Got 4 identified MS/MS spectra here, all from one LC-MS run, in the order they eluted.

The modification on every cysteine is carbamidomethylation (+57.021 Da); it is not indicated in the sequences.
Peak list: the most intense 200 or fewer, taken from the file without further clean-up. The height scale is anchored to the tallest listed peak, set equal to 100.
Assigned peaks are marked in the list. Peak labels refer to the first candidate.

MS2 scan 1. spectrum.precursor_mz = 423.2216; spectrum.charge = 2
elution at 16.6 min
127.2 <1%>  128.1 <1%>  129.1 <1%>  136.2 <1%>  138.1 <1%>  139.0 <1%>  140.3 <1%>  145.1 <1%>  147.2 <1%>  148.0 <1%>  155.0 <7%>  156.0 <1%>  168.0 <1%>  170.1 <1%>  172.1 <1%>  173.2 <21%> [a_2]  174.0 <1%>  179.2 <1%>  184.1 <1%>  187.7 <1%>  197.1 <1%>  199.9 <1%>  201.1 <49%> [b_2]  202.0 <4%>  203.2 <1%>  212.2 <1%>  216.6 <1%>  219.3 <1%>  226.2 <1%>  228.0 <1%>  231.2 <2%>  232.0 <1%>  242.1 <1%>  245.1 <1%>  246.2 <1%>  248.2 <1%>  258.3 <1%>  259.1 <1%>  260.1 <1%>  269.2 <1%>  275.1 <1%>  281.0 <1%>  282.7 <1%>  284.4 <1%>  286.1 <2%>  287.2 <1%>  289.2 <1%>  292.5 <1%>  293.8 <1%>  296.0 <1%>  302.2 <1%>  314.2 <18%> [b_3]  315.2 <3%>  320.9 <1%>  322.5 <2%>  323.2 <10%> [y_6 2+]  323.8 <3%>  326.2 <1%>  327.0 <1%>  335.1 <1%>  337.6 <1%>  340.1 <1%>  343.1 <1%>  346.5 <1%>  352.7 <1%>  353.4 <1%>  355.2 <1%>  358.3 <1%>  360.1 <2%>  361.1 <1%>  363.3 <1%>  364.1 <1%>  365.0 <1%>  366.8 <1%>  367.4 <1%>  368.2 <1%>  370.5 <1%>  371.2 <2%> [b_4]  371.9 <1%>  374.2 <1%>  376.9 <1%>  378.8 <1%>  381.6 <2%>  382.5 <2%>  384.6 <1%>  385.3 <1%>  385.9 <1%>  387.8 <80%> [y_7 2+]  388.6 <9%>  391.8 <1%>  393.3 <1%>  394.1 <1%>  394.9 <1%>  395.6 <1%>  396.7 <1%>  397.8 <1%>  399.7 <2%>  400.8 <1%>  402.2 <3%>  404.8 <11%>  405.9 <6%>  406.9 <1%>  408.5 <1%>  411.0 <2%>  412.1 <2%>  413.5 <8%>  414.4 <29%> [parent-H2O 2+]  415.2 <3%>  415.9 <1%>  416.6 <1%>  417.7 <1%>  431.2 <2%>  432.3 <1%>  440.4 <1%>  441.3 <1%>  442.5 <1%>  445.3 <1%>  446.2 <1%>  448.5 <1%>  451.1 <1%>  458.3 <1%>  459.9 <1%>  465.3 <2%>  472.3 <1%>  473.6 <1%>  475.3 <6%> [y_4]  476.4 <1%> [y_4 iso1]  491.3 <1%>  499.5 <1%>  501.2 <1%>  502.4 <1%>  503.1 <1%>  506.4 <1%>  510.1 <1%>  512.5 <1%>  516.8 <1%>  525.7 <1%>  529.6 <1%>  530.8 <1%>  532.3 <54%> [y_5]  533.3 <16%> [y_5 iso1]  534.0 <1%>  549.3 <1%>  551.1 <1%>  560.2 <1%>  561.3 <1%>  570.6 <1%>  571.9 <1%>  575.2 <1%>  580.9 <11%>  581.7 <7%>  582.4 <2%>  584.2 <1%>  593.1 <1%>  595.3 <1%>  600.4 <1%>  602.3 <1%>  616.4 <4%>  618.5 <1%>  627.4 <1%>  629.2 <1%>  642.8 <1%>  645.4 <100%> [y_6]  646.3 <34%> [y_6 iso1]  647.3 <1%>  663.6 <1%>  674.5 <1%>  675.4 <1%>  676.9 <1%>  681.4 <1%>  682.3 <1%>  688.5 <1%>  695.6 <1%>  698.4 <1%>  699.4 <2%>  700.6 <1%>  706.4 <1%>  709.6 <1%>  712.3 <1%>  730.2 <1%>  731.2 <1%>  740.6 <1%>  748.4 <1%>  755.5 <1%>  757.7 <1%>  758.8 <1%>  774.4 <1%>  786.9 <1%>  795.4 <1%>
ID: AEIGN[Deamidated]NVK, good; alternatively AEIGNN[Deamidated]VK, speculative
The peaks do not settle the modification site.
Precursor mass error: -0.5 ppm; Intensity explained: 70%; Bond coverage: 4 of 7; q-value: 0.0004; Residues the ladder does not order: N5-K8

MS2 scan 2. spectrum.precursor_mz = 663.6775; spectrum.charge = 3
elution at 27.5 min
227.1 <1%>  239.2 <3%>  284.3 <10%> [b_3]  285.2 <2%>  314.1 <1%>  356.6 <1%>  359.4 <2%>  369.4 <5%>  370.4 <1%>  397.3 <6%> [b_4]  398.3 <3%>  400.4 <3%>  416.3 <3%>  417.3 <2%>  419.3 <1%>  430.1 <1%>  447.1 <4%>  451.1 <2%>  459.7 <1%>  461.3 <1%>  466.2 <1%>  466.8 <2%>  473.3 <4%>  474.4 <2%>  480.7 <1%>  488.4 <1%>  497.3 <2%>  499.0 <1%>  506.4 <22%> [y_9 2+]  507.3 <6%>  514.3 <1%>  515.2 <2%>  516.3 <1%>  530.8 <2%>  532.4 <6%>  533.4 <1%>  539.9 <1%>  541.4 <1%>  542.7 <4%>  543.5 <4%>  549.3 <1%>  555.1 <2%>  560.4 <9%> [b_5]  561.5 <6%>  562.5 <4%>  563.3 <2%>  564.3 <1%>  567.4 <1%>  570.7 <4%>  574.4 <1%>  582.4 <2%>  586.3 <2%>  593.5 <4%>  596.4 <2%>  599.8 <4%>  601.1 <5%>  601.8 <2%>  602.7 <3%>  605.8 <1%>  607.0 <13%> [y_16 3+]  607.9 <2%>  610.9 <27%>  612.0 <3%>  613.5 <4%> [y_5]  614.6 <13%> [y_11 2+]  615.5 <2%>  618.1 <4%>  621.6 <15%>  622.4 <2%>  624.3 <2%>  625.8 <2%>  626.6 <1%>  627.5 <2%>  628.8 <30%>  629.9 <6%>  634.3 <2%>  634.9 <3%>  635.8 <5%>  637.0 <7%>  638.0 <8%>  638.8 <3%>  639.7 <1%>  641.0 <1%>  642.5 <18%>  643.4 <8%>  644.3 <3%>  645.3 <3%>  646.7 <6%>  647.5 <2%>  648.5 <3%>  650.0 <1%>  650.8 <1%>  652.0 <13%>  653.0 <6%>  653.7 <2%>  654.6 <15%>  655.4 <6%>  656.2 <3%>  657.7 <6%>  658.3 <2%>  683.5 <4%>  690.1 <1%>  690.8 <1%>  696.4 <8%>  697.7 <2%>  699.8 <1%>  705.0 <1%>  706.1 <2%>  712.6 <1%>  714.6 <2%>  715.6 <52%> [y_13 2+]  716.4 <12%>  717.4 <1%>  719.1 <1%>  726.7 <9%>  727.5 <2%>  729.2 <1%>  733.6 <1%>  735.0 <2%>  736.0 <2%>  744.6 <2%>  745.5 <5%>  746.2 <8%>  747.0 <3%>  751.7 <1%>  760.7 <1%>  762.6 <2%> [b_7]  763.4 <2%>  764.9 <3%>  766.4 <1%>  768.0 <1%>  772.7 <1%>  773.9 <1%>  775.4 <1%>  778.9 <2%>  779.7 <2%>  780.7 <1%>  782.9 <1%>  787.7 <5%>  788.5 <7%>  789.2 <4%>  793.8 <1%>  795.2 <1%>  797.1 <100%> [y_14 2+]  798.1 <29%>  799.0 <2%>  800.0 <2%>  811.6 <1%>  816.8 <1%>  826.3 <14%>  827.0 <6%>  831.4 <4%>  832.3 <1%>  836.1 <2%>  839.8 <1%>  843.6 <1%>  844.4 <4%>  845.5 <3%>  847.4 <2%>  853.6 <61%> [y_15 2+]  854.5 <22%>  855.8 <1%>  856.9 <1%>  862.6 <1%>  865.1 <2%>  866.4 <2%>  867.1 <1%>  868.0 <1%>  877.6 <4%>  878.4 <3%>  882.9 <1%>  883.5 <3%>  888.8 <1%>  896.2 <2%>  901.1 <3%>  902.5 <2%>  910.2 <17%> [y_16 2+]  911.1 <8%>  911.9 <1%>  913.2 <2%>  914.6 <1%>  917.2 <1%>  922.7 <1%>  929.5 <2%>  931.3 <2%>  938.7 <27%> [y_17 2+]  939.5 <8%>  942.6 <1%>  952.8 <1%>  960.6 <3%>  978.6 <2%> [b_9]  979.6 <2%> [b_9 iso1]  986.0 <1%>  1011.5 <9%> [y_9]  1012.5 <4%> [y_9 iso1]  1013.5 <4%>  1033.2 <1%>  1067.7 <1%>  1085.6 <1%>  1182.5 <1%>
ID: IGILYTTSEPN[Deamidated]SVSHLEK, good
Precursor mass error: +0.2 ppm; Intensity explained: 36%; Bond coverage: 8 of 17; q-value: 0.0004; Residues the ladder does not order: S8-E9, P10-V13, S14-K18

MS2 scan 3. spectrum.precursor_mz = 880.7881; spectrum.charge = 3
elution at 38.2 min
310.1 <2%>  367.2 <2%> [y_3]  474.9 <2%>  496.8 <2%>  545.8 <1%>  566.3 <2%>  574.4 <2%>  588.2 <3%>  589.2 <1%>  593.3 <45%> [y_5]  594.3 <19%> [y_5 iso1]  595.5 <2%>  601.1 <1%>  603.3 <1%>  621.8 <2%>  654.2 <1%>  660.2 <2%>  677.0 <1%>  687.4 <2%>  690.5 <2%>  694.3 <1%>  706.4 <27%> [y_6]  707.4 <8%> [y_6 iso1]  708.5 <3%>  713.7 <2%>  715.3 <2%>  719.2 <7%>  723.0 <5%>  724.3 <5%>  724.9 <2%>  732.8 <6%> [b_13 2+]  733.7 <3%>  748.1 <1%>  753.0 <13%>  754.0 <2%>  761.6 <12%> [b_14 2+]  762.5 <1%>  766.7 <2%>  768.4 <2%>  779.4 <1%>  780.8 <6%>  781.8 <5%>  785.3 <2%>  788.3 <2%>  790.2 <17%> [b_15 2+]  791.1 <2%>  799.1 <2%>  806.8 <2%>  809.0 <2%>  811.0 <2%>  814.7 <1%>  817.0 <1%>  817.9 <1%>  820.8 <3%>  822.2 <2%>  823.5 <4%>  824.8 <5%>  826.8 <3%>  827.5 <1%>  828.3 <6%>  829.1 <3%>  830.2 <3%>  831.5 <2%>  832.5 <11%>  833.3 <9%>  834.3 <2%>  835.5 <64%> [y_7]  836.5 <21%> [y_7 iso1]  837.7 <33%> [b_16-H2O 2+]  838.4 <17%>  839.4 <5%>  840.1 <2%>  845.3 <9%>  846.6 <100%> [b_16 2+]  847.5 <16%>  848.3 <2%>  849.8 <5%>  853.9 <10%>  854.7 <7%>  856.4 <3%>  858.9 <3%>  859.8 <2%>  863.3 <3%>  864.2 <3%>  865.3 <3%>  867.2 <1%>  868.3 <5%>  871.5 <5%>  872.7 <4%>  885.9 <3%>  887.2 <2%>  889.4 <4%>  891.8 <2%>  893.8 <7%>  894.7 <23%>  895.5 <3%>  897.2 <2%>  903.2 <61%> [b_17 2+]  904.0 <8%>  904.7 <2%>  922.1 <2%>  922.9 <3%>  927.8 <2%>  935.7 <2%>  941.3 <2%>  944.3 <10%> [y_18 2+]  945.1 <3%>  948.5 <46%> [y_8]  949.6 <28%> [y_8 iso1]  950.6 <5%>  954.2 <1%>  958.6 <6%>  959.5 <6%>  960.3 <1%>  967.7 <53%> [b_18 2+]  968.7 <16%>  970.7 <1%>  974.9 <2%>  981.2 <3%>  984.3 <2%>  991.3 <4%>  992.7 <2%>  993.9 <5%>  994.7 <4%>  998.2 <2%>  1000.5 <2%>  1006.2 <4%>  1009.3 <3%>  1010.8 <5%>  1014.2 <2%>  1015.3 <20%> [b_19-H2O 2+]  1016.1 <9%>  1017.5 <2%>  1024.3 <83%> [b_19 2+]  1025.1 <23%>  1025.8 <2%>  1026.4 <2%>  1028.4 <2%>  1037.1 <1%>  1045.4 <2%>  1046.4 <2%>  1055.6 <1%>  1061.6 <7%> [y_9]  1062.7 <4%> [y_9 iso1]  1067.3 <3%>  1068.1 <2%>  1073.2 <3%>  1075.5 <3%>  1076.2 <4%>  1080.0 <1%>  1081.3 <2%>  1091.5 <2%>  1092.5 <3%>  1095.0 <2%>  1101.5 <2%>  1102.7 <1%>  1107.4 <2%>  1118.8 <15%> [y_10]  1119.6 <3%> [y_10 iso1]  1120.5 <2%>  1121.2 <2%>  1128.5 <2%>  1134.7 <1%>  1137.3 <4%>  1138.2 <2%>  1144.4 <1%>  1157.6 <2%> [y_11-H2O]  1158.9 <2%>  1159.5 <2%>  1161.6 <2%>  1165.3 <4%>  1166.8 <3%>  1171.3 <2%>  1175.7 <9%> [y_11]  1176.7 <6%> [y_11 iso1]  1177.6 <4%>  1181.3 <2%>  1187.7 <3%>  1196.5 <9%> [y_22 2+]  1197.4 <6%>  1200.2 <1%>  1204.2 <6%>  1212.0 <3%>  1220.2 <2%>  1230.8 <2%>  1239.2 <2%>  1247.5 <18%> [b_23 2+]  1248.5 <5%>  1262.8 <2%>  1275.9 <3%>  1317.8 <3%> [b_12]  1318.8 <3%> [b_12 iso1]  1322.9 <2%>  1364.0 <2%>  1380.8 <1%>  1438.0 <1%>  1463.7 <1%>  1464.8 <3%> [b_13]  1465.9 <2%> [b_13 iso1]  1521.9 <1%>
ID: TFNQYVLSHLGGFGGLIELPEGYK selected as M+1, firm
Intensity explained: 57%; Bond coverage: 12 of 23; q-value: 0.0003; Residues the ladder does not order: T1-F2, N3-V6, L7-G12, P20-E21, G22-Y23

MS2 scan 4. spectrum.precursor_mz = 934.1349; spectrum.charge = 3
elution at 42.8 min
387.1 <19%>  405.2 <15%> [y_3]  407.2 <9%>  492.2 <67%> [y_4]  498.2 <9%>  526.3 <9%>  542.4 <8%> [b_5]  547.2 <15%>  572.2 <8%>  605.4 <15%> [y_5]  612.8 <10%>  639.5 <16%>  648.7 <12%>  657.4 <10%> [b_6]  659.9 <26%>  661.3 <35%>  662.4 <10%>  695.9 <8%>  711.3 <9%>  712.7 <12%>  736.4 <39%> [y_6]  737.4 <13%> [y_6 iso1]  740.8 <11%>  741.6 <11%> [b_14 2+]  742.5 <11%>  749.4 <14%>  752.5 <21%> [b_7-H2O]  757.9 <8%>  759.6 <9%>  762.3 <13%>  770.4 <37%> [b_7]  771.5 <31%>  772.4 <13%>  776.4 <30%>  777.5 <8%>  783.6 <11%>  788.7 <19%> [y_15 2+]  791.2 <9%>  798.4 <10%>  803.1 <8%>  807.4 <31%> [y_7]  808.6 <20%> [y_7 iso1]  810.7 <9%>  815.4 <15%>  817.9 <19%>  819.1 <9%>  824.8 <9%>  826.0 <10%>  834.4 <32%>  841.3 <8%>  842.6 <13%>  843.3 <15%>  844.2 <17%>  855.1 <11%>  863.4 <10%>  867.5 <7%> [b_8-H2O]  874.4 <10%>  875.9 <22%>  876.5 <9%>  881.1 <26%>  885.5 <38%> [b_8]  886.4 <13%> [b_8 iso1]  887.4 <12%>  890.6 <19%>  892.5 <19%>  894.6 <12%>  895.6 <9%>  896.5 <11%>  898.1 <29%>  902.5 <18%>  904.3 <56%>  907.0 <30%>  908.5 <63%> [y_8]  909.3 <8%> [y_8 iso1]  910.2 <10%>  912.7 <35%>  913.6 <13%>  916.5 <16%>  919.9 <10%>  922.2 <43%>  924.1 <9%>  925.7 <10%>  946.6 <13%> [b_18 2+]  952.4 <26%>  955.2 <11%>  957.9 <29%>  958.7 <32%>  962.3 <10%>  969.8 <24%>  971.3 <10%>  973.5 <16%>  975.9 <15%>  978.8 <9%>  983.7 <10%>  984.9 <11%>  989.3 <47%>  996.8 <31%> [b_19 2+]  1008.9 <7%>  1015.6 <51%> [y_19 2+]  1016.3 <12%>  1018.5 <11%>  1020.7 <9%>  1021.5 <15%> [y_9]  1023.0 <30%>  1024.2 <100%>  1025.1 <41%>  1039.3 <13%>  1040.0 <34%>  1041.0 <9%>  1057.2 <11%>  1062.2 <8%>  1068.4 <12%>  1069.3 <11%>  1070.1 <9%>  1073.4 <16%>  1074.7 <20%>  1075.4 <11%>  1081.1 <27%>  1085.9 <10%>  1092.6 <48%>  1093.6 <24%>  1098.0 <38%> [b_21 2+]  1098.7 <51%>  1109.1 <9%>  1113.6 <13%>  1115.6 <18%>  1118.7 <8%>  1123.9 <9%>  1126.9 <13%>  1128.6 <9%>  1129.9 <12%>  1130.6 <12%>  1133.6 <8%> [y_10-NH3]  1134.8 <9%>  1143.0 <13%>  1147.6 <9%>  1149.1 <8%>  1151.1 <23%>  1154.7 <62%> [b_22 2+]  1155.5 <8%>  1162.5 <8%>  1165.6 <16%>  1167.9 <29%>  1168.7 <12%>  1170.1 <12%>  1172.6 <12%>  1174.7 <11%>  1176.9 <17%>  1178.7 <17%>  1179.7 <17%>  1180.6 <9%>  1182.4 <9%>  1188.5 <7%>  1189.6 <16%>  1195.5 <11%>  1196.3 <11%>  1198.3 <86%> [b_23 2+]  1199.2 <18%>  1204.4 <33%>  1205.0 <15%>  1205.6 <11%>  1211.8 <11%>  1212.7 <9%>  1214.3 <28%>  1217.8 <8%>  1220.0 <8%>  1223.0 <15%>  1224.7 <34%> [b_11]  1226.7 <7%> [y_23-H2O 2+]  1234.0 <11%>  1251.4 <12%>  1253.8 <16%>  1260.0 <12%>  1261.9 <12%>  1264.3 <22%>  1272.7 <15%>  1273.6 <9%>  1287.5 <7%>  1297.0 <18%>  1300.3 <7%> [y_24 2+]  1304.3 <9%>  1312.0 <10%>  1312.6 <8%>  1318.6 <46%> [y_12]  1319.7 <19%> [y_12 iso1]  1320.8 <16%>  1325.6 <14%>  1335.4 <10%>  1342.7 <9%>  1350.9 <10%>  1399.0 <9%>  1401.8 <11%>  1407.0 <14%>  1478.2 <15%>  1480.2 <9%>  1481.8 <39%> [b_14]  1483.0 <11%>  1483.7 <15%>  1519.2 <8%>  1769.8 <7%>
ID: ISEVLDLDPEIADAPAELTAMLSEEK selected as M+1, good
Intensity explained: 25%; Bond coverage: 14 of 25; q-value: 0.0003; Residues the ladder does not order: I1-S2, E3-L5, P9-I11, A12-A14, P15-E17, E24-K26

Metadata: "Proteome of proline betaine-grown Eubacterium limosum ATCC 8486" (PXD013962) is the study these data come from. The sample was sourced from Eubacterium limosum. Sample details: strain: ATCC 8486; material: cells; medium: defined medium with 50 mM proline betaine; treatment: growth substrate proline betaine. Digestion enzyme: trypsin. Instrument for these spectra: Orbitrap Fusion. Expect fragment mass errors of up to 0.5 m/z.